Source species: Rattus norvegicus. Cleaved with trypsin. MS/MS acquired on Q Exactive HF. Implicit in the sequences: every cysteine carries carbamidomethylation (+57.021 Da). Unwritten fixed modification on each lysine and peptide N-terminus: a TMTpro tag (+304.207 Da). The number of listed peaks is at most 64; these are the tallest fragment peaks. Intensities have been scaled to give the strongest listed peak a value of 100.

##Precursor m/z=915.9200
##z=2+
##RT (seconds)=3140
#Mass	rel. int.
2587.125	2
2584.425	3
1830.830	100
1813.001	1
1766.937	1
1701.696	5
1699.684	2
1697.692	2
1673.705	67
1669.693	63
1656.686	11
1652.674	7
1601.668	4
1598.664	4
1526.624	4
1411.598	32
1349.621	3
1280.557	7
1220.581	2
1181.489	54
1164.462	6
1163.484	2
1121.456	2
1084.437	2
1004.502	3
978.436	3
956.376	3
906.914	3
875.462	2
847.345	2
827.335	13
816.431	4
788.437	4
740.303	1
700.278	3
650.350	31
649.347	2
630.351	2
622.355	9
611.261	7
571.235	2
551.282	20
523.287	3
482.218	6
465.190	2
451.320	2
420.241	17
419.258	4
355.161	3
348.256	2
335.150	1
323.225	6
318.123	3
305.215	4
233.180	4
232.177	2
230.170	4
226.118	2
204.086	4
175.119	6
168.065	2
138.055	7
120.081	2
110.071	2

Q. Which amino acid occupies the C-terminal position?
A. Arginine, R.

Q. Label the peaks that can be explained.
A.
175.119  y1 +R
335.150  y2 +C
482.218  y3 +F
611.261  y4 +E
740.303  y5 +E
827.335  y6 +S
956.376  y7 +E
1084.437  y8 +Q
1181.489  y9 +P
1280.557  y10 +V
1411.598  y11 +M
420.241  b1 +D
551.282  b2 +M
650.350  b3 +V
875.462  b5 +PQ
1004.502  b6 +E
1220.581  b8 +SE
1349.621  b9 +E
318.123  y2-NH3
465.190  y3-NH3
1163.484  y9-H2O
1164.462  y9-NH3
523.287  a2
622.355  a3
906.914  p-H2O++
1830.830  p
226.118  int(PQ)
355.161  int(PQE)
571.235  int(PQESE)
700.278  int(PQESEE)
120.081  F immonium
305.215  cleaved tag

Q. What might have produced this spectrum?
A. DMVPQESEEFCR
Probability: 0.99

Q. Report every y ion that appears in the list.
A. y1, y2, y3, y4, y5, y6, y7, y8, y9, y10 and y11.

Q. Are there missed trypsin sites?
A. No missed sites.

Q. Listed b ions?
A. b1, b2, b3, b5, b6, b8 and b9.